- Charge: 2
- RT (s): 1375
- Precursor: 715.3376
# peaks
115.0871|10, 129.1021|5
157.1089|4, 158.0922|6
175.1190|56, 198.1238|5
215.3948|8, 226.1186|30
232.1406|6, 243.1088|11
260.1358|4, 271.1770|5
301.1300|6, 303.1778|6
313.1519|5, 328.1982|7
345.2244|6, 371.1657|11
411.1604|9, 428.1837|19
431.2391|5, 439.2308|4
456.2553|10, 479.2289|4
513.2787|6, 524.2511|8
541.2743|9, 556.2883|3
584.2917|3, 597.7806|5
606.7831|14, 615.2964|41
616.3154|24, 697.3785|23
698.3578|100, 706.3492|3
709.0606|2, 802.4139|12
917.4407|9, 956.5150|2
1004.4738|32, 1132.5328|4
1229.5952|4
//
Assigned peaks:
y1	175.12
y2	232.14
y3	303.18
y4	431.24
y6	616.32
y8	802.41
y9	917.44
y10	1004.47
y11	1132.53
y12	1229.60
y12²⁺	615.30
y1-H2O	157.11
y1-NH3	158.09
y7-NH3	698.36
y12-NH3²⁺	606.78
internal PQ-CO	198.12
internal PQ	226.12
internal PQS	313.15
Putative peptide: EAPQSDSVGQQAGR, very high, 99%
Modifications: none
Calculated monoisotopic mass: 1428.6593 Da
Error: +0.9 ppm
Intensity explained: 66%
Backbone bonds with an ion: 10 of 13
From protein: RIKEN cDNA 2900026A02 gene (2900026A02Rik, A0A1B0GR85)
Residues: 1222-1235
Neutral mass: 1428.661 Da
Order taken from the database: E1-A2, S7-V8, G9-Q10

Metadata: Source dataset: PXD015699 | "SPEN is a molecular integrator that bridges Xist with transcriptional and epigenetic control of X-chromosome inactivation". Biological source: Mus musculus. The sample: material: nuclear extract; extract: GFP-trap immunoprecipitate. Proteins were subjected to digestion with trypsin. Instrument: Q Exactive HF-X; fragmentation: HCD.